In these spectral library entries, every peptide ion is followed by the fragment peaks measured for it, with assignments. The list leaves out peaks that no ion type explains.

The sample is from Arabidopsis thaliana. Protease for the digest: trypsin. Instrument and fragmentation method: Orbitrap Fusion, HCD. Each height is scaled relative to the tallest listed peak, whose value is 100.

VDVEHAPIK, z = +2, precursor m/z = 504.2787
• '84.080' '72' = immonium K-NH3
• '86.096' '62' = immonium L/I
• '110.071' '40' = immonium H
• '129.102' '90' = y1-H2O+
• '130.086' '65' = y1-NH3+
• '147.113' '99' = y1+
• '169.097' '28' = int AP
• '187.108' '56' = a2+
• '215.103' '70' = b2+
• '260.198' '33' = y2+
• '283.179' '25' = y5++
• '338.147' '25' = int EHA
• '344.146' '100' = int DVE
• '357.249' '83' = y3+
• '366.179' '27' = int VEH
• '397.232' '68' = y7++
• '428.287' '47' = y4+
• '454.745' '72' = y8++
• '481.203' '38' = int DVEH
• '565.347' '59' = y5+
• '651.309' '53' = b6+
• '694.390' '53' = y6+
• '793.454' '48' = y7+
• '861.448' '27' = b8+
• '908.474' '73' = y8+
Match probability: 0.99

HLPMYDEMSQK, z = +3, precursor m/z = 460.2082
• '102.055' '10' = immonium E
• '104.052' '11' = immonium M
• '110.071' '31' = immonium H
• '129.102' '18' = y1-H2O+
• '130.086' '10' = y1-NH3+
• '136.075' '100' = immonium Y
• '147.112' '28' = y1+
• '216.098' '6' = int SQ
• '217.082' '6' = int DE-CO
• '223.155' '31' = a2+
• '245.076' '11' = int DE
• '251.150' '64' = b2+
• '257.160' '6' = y2-H2O+
• '258.144' '13' = y2-NH3+
• '275.172' '6' = y2+
• '279.098' '8' = int YD
• '362.204' '29' = y3+
• '451.246' '8' = a4+
• '479.243' '38' = b4+
• '493.244' '20' = y4+
• '507.191' '7' = int PMYD
• '604.277' '8' = y5-H2O+
• '622.287' '12' = y5+
• '737.313' '20' = y6+
Match probability: 0.99

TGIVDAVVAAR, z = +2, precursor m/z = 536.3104
• '86.097' '85' = immonium L/I
• '159.078' '16' = b2+
• '272.165' '41' = b3+
• '416.267' '21' = y4+
• '515.338' '19' = y5+
• '586.376' '38' = y6+
• '701.405' '100' = y7+
• '800.477' '77' = y8+
Match probability: 0.99

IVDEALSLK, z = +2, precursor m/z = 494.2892
• '84.081' '2' = immonium K-NH3
• '86.096' '100' = immonium L/I
• '129.102' '6' = y1-H2O+
• '130.086' '3' = y1-NH3+
• '147.113' '13' = y1+
• '173.128' '5' = int LS-CO
• '185.165' '85' = a2+
• '201.088' '1' = int EA
• '201.123' '5' = int LS
• '213.160' '17' = b2+
• '215.103' '2' = int VD
• '245.077' '8' = int DE
• '260.197' '7' = y2+
• '272.161' '2' = int ALS
• '316.114' '19' = int DEA
• '328.188' '2' = b3+
• '344.143' '1' = int VDE
• '347.229' '19' = y3+
• '401.203' '2' = int EALS
• '415.184' '2' = int VDEA
• '429.199' '8' = int DEAL
• '460.313' '9' = y4+
• '531.349' '13' = y5+
• '642.387' '2' = y6-H2O+
• '660.392' '15' = y6+
• '757.408' '3' = y7-H2O+
• '775.418' '83' = y7+
• '874.486' '28' = y8+
Match probability: 0.99

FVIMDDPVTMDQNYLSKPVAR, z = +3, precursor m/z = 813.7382
• '120.080' '51' = immonium F
• '136.075' '7' = immonium Y
• '169.133' '26' = int PV-CO
• '175.119' '8' = y1+
• '197.128' '12' = int PV
• '217.136' '21' = int IM-CO
• '219.149' '100' = a2+
• '245.132' '7' = int IM
• '247.074' '6' = int MD
• '247.144' '75' = b2+
• '280.166' '6' = int PVT-H2O
• '298.177' '10' = int PVT
• '312.153' '8' = int DPV
• '328.116' '12' = int DDP
• '360.160' '5' = int IMD
• '360.230' '16' = b3+
• '362.104' '13' = int MDD
• '425.250' '5' = y4-NH3+
• '442.278' '58' = y4+
• '475.183' '7' = int IMDD
• '544.245' '9' = int PVTMD
• '570.374' '15' = y5+
• '588.327' '5' = y10++
• '657.406' '24' = y6+
• '711.368' '5' = y12++
• '761.885' '14' = y13++
• '770.489' '17' = y7+
• '811.417' '7' = y14++
• '851.445' '11' = y15-NH3++
• '859.952' '54' = y15++
• '917.455' '11' = b8+
• '933.549' '14' = y8+
• '974.975' '11' = y17++
• '1047.598' '15' = y9+
• '1097.031' '6' = y19++
• '1097.534' '11' = b19++
• '1175.660' '21' = y10+
• '1290.687' '31' = y11+
• '1421.719' '14' = y12+
• '1422.722' '18' = y12+ M+1
• '1505.744' '6' = y13-NH3+
• '1522.773' '25' = y13+
• '1523.771' '27' = y13+ M+1
Match probability: 0.99